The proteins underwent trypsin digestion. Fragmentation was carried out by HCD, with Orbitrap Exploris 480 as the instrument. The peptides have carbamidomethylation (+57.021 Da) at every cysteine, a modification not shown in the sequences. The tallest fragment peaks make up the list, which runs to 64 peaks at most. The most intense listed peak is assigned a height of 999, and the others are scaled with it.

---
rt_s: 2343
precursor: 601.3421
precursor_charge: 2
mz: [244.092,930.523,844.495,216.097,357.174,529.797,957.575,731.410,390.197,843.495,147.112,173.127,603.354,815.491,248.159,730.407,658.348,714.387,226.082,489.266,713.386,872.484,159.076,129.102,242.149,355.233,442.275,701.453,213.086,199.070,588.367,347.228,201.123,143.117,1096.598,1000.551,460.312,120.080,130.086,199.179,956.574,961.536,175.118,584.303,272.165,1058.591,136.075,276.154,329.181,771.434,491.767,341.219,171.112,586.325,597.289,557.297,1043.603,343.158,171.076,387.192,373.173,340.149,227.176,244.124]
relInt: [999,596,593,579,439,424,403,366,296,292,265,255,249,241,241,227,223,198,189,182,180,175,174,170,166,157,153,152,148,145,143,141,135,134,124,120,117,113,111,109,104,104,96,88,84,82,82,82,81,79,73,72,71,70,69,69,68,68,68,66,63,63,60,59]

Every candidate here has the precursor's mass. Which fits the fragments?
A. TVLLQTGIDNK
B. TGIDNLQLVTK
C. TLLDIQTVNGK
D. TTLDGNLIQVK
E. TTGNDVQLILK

Chosen: B (TGIDNLQLVTK). Matches among the b and y ions: 3 for A, 10 for B, 1 for C, 1 for D and 1 for E.

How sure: 0.99
Peak annotations: 930.523 [y8] | 147.112 [y1] | 815.491 [y7] | 248.159 [y2] | 159.076 [b2] | 129.102 [y1-18] | 355.233 [internal LQL] | 701.453 [y6] | 588.367 [y5] | 347.228 [y3] | 460.312 [y4] | 130.086 [y1-17] | 341.219 [internal QLV] | 597.289 [b6-17] | 1043.603 [y9] | 343.158 [internal IDN]